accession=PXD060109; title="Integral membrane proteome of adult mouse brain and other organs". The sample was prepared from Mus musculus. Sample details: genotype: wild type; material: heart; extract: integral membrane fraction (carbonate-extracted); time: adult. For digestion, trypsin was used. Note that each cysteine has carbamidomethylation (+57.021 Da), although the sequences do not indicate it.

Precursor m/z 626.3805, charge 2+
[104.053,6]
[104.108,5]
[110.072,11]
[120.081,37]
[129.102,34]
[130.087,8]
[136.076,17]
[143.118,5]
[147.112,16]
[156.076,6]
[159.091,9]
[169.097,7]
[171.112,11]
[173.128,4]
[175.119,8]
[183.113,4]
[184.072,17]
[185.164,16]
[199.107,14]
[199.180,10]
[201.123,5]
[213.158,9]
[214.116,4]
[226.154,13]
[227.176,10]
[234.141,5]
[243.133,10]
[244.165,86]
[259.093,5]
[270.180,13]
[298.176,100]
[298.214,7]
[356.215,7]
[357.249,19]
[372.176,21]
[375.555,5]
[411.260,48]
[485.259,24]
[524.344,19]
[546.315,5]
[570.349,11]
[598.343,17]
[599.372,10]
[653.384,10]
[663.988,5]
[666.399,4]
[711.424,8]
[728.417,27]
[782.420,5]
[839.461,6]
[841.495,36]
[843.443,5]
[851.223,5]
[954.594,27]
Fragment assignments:
y_1-H2O	129.10
y_1-NH3	130.09
y_1	147.11
a_2	171.11
internal-IV-CO	185.16
b_2	199.11
internal-LL-CO	199.18
internal-IV	213.16
y_2-H2O	226.15
internal-LL	227.18
internal-LE	243.13
y_2	244.17
internal-EE	259.09
a_3	270.18
b_3	298.18
internal-LLE	356.22
y_3	357.25
internal-LEE	372.18
b_4	411.26
internal-LLEE	485.26
b_5	524.34
y_5	599.37
b_6	653.38
y_6	728.42
b_7	782.42
y_7	841.50
y_8	954.59
Possible peptides:
#1 (fo)-GIVLLEELLPK [very likely]
Elemental formula: C59H102N12O17
Share of listed intensity explained: 73%
Bonds covered: 9 of 10
Organism: Mus musculus
Order not fixed by the main ion series: G1-I2